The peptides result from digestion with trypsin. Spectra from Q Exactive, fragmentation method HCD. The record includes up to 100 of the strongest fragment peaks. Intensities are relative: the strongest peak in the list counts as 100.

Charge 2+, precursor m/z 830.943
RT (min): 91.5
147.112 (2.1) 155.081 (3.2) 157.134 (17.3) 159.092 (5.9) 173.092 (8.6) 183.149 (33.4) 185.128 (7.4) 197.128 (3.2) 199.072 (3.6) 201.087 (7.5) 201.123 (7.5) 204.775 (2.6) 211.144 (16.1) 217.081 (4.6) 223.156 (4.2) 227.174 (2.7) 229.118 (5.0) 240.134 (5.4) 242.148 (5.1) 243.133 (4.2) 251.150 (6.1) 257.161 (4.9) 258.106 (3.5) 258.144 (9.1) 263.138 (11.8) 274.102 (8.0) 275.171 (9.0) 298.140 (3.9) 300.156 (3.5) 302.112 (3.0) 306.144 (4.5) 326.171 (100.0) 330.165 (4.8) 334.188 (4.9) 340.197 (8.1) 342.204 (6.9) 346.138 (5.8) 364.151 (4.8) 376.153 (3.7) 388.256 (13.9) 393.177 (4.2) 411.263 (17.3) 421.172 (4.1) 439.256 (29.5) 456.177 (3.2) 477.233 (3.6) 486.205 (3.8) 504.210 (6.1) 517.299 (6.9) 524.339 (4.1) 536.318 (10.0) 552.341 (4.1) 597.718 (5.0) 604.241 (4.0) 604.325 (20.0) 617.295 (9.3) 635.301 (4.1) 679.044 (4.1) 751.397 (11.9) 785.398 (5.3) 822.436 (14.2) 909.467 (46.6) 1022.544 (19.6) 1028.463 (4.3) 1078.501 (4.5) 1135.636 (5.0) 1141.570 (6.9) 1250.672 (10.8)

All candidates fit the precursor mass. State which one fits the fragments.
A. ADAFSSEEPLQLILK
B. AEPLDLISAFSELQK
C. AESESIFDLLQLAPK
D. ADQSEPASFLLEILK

AEPLDLISAFSELQK, choice B.

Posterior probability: 99%
Fragment assignments: y1 147.112, y2 275.171, y3 388.256, y4 517.299, y5 604.325, y6 751.397, y7 822.436, y8 909.467, y9 1022.544, y10 1135.636, y11 1250.672, b2 201.087, b3 298.140, y2-H2O 257.161, y2-NH3 258.144, a2 173.092, SAF internal 306.144, PLD internal 326.171, SEL internal 330.165, LDL internal 342.204, FSE-H2O internal 346.138, FSE internal 364.151, SAFS internal 393.177, PLDL internal 439.256, FSEL internal 477.233, PLDLI internal 552.341